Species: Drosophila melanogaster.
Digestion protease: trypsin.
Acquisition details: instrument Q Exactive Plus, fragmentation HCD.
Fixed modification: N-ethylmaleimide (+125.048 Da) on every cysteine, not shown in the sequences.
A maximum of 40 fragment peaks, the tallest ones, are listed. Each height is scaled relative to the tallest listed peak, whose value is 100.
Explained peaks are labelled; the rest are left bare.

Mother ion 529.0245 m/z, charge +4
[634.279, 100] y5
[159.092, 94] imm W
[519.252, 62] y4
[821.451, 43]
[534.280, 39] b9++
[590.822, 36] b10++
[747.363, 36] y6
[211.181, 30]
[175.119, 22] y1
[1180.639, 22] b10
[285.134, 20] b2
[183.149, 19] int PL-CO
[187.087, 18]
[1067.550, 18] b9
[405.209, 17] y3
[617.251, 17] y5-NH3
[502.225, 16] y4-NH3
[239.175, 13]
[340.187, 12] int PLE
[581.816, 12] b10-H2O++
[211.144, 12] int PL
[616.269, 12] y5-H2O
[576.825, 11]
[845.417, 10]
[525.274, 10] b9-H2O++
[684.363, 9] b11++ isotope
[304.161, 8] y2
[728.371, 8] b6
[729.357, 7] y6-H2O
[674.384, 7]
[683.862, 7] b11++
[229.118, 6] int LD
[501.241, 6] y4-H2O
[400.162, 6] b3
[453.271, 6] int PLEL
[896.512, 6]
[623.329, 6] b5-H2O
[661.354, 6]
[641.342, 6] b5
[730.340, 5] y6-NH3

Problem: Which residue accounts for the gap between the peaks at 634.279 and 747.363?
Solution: The distance between the peaks is 113.084, which fits the residue mass of leucine or isoleucine (L/I), 113.084.

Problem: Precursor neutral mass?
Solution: 2112.069 Da, the result of (m/z minus 1.00728) times 4.

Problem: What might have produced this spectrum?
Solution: FHDKISPLELWLDNTER
How sure: confident
Could also be: none close

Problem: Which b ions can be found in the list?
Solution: b2, b3, b5, b6, b9, b10 and b11.

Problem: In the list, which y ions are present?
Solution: y1, y2, y3, y4, y5 and y6.